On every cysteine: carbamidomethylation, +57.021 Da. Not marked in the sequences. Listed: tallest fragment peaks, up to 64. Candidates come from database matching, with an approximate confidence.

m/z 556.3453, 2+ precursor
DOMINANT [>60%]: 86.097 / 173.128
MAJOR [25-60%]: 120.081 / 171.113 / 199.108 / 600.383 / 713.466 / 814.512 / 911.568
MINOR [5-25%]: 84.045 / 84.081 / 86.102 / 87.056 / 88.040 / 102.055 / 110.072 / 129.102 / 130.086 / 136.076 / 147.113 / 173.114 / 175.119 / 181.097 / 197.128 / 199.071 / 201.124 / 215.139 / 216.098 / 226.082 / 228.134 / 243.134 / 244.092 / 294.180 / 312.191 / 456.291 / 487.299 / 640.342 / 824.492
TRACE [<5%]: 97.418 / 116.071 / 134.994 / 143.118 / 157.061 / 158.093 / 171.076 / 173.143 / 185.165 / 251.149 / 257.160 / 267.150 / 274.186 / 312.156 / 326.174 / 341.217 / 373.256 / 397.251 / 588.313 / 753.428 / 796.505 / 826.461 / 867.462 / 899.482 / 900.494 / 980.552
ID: SLPTLLNVVR (99%)
Chemical formula: C50H90N14O14; Calculated mass: 1110.6761 Da; Error: -0.0 ppm; Share of listed intensity explained: 70%; Backbone bonds with an ion: 8 of 9; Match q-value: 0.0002; Residues whose order the peaks leave open: S1-L2
Explained peaks: 86.097: Imm-L/I | 87.056: Imm-N | 158.093: y1-NH3 | 171.113: int PT-CO | 173.128: a2 | 175.119: y1 | 181.097: int PT-H2O | 197.128: int TL-H2O | 199.108: int PT | 201.124: b2 | 215.139: int TL | 228.134: int LN | 257.160: y2-NH3 | 274.186: y2 | 294.180: int LPT-H2O | 312.191: int LPT | 341.217: int LLN | 373.256: y3 | 456.291: y8²⁺ | 487.299: y4 | 600.383: y5 | 713.466: y6 | 796.505: y7-H2O | 814.512: y7 | 911.568: y8

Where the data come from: Digested with trypsin. Acquisition details: instrument Q Exactive, fragmentation HCD.